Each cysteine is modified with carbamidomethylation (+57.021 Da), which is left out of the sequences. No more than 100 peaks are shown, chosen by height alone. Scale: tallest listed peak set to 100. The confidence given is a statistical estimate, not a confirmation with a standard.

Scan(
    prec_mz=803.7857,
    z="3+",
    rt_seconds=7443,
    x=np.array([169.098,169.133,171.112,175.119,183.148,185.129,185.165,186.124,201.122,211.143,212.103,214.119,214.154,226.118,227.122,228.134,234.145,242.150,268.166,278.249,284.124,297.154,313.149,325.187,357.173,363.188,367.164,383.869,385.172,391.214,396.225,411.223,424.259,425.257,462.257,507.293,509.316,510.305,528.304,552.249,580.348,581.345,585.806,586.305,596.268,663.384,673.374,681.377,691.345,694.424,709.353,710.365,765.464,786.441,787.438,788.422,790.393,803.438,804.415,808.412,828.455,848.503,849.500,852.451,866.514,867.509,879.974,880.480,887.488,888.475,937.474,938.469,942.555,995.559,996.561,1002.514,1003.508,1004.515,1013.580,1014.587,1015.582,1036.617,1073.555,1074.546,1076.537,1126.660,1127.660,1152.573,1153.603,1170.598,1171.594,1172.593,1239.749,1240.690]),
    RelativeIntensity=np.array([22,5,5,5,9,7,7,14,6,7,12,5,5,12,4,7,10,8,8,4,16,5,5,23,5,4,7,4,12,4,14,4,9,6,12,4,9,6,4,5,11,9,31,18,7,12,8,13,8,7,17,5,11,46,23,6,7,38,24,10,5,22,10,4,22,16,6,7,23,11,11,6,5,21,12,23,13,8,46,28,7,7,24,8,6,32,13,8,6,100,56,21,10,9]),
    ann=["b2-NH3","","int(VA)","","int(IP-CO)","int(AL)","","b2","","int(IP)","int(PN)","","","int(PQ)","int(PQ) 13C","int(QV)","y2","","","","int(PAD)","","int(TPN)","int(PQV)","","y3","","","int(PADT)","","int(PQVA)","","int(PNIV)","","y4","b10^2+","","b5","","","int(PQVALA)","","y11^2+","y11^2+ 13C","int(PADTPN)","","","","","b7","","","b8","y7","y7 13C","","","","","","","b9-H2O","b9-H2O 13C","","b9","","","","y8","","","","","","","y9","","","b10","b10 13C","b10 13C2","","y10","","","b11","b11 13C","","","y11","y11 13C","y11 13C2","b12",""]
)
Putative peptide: GKPQVALATFIIPADTPNIVESK [0.99]
Modified residues: none
Monoisotopic mass: 2408.3315 Da
Bonds covered: 15 of 22
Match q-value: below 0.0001
Organism: Cupriavidus metallidurans
Residues the ladder does not order: G1-K2, P3-V5, A6-L7, P17-I19, S22-K23

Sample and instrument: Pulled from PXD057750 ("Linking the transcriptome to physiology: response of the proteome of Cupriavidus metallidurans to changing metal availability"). The sample is from Cupriavidus metallidurans CH34. The sample: medium: Tris-buffered mineral salt medium with sodium gluconate. Peptides were produced with trypsin as the protease. Measured on Orbitrap Exploris 480 (HCD).